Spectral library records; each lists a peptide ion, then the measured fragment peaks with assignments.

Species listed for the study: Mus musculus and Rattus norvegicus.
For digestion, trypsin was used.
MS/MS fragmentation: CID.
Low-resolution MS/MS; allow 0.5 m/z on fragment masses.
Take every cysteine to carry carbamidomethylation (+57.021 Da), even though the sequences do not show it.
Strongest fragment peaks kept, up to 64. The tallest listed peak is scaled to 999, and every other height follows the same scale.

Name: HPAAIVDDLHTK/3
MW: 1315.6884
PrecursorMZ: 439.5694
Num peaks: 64
215.1 80
235.2 161 b2
240.4 71
248.2 117 y2
249.6 110
307.1 168
330.5 80
353.2 75
364.8 336 y6 2+
367.3 87 y3-H2O
377.2 288 b4
378.0 103 b4 iso1
381.4 76
385.2 172 y3
393.9 174
396.2 71
402.9 143
405.4 127
409.4 182
413.0 108
414.4 312 y7 2+
452.4 73
468.3 117
470.6 78 y8 2+
472.3 297 b5-H2O
473.3 91 b5-H2O iso1
480.2 124
484.6 237
490.3 999 b5
491.4 257 b5 iso1
497.5 88
498.5 230
499.6 80
503.7 719
506.6 148
512.4 73
516.4 150
522.1 175
522.9 70
524.4 86
526.3 70 b10-H2O 2+
535.6 176 b10 2+
536.7 230
541.1 107
542.1 100
545.2 115
569.2 92
571.6 141
572.6 76
580.3 82
581.4 284
586.0 108 b11 2+
589.4 183 b6
590.5 946 y11 2+
591.5 79
608.6 81
613.3 259 y5
614.4 72 y5 iso1
659.5 69
710.4 138
728.4 762 y6
729.5 271 y6 iso1
819.5 70 b8
827.5 243 y7
Confidence in the match: 0.99